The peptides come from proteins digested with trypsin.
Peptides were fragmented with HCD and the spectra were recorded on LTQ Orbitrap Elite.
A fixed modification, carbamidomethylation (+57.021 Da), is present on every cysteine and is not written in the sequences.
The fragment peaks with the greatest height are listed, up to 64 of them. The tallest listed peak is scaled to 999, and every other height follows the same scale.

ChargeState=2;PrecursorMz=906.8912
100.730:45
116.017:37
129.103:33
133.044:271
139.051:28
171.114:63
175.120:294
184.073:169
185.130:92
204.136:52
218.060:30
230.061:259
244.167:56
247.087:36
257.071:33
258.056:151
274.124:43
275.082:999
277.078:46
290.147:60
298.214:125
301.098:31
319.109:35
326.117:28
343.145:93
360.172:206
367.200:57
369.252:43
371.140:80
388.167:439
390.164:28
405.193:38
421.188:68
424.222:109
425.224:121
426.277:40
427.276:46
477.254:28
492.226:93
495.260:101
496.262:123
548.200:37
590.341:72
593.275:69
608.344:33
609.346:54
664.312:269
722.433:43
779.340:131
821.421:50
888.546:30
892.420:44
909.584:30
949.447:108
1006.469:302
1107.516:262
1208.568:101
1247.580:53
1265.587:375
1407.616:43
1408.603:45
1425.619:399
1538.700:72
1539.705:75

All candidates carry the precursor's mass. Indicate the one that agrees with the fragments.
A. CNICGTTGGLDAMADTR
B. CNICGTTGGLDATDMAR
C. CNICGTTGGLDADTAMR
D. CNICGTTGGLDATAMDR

Best fit: D
Count of matched b and y ions: 15 for A, 16 for B, 15 for C and 18 for D.

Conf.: 0.99
Labelled peaks: 133.044 -> a1, 171.114 -> GL internal, 175.120 -> y1, 218.060 -> CG internal, 247.087 -> a2, 257.071 -> b2-H2O, 258.056 -> b2-NH3, 274.124 -> IC internal, 275.082 -> b2, 290.147 -> y2, 301.098 -> CGT-H2O internal, 319.109 -> CGT internal, 360.172 -> a3, 371.140 -> b3-NH3, 388.167 -> b3, 421.188 -> y3, 492.226 -> y4, 548.200 -> b4, 593.275 -> y5, 664.312 -> y6, 779.340 -> y7, 892.420 -> y8, 949.447 -> y9, 1006.469 -> y10, 1107.516 -> y11, 1208.568 -> y12, 1247.580 -> y13-H2O, 1265.587 -> y13, 1407.616 -> y14-H2O, 1408.603 -> y14-NH3, 1425.619 -> y14, 1538.700 -> y15, 1539.705 -> y15 M+1